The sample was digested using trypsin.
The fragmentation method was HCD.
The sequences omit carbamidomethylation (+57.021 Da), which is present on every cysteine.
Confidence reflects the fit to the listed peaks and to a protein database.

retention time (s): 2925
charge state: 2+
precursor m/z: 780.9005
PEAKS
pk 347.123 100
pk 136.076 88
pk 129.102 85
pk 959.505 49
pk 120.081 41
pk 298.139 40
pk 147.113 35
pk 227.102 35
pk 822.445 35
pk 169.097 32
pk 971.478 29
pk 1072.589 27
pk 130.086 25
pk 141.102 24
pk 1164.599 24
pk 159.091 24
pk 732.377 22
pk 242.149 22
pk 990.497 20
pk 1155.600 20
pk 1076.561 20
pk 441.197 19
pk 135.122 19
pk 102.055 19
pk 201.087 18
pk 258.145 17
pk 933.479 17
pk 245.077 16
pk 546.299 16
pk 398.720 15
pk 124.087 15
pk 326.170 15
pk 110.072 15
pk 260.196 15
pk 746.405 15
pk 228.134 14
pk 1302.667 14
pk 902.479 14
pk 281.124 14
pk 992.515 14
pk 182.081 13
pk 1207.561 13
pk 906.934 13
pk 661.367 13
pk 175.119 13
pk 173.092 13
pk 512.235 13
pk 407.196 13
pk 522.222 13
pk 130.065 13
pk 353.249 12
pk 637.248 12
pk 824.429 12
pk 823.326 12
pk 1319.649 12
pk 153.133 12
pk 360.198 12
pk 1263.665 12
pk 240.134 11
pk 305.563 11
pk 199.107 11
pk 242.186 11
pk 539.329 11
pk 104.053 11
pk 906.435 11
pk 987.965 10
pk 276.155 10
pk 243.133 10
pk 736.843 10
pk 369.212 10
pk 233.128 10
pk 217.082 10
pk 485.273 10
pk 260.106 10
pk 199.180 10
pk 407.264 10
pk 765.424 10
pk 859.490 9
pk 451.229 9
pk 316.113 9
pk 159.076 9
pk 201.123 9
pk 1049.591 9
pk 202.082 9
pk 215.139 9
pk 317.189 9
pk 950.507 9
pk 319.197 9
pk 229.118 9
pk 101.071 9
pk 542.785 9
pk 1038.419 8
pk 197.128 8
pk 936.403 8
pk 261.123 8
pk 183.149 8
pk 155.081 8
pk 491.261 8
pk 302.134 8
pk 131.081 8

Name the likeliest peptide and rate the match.
- APEVDVQGPEWSLK(+6.02) | very strong, 99%

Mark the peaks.
ion	m/z
Q immonium	101.071
E immonium	102.055
y1-18	135.122
a2	141.102
y1	153.133
W immonium	159.091
b2	169.097
b3	298.139
y3	353.249
b5	512.235
y4	539.329
y6	765.424
y7	822.445
y8-17	933.479
y8	950.507
y10	1164.599
y11	1263.665

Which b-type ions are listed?
b2, b3 and b5.